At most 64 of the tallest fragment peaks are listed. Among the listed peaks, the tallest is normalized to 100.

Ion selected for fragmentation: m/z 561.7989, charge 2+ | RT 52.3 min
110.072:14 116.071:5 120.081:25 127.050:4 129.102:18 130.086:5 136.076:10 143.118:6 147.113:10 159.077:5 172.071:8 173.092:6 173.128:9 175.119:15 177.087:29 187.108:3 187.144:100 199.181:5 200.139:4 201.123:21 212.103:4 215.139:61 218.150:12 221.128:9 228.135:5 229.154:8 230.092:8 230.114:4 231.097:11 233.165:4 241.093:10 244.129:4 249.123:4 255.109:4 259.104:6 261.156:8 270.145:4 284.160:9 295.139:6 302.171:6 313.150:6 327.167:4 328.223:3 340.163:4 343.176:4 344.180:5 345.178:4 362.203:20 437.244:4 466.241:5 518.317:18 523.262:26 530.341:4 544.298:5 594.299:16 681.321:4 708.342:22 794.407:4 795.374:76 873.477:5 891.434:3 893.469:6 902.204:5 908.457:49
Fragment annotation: 120.08: imm. F; 173.13: internal IS-CO; 175.12: y1+; 187.14: a2+; 201.12: internal IS; 215.14: b2+; 328.22: b3+; 466.24: y4+; 523.26: y5+; 594.30: y6+; 708.34: y7+; 795.37: y8+; 891.43: y9-NH3+; 908.46: y9+
First choice: TLISNAGGSFR
How sure: 0.99
PTMs: none
Theoretical neutral mass: 1121.5829 Da
Mass error: +0.3 ppm
Explained intensity: 55%
Bonds covered: 7 of 10
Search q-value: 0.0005
Stretches of unproven order: T1-L2, G8-F10

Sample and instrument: Organism: Phaffia rhodozyma. Recorded for this sample: strain: CBS 6938; material: cells; time: 12 h culture; extract: K-ε-GG ubiquitin remnant peptide enrichment. enzyme=trypsin. Recorded with HCD fragmentation (instrument: Q Exactive HF-X).